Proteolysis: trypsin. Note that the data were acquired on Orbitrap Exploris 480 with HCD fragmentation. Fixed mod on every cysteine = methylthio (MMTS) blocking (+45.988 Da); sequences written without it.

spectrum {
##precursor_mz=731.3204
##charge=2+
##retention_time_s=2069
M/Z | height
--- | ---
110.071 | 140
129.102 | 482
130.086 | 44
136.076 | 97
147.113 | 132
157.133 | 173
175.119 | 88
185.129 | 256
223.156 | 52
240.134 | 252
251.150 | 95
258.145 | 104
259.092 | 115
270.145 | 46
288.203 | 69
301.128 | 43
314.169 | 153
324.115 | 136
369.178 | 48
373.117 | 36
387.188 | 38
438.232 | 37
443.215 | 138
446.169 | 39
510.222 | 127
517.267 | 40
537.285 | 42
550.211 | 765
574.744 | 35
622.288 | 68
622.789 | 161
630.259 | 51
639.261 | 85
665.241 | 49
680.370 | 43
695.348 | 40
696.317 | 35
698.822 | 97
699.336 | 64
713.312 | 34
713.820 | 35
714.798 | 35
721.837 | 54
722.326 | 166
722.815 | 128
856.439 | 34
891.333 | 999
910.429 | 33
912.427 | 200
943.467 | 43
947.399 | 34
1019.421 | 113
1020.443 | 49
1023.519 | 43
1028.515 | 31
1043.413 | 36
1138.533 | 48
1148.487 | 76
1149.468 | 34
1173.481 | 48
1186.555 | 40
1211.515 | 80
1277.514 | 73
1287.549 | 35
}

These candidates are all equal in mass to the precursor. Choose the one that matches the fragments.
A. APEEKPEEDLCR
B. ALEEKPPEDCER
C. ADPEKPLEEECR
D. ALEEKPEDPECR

D, sequence ALEEKPEDPECR. Matched b and y ions by option: 4 for A, 12 for B, 3 for C and 17 for D.

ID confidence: 99%
What each peak is:
y7: 891.333
y4: 550.211
b2: 185.129
int. EK-H2O: 240.134
b8: 912.427
a2: 157.133
prec-H2O²⁺: 722.326
b3: 314.169
b4: 443.215
y2: 324.115
prec-NH3²⁺: 722.815
y8²⁺: 510.222
int. EE: 259.092
y8: 1019.421
int. EK: 258.145
y1: 175.119
y10²⁺: 639.261
y9: 1148.487
y10: 1277.514
y10-H2O²⁺: 630.259
y5: 665.241
b10: 1138.533
int. EEK-H2O: 369.178
y7²⁺: 446.169
int. EEK: 387.188
y9²⁺: 574.744